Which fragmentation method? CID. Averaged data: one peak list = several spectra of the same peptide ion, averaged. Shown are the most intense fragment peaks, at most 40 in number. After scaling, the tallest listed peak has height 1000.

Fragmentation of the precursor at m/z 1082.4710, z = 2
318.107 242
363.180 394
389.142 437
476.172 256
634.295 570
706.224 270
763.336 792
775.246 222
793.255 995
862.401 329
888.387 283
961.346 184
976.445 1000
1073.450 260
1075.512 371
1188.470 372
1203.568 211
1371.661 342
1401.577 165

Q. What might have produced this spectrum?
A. (ac)-SGMASDDSPAQVNVEGDVSEK [99%]

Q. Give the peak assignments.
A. 363.180 (y3) | 634.295 (y6) | 763.336 (y7) | 862.401 (y8) | 976.445 (y9) | 1075.512 (y10) | 1203.568 (y11) | 1371.661 (y13) | 888.387 (y17++) | 318.107 (b3) | 389.142 (b4) | 476.172 (b5) | 706.224 (b7) | 793.255 (b8) | 961.346 (b10) | 1188.470 (b12) | 1401.577 (b14) | 775.246 (b8-H2O) | 1073.450 (precursor-H2O++)

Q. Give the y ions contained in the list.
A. y3, y6, y7, y8, y9, y10, y11, y13 and y17.

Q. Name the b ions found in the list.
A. b3, b4, b5, b7, b8, b10, b12 and b14.

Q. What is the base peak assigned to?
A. m/z 976.445 represents y9, namely the last 9 residues (NVEGDVSEK), charge 1+.

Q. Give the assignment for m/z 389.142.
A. Peak at m/z 389.142, assigned b4: the first 4 residues (SGMA), charge 1+.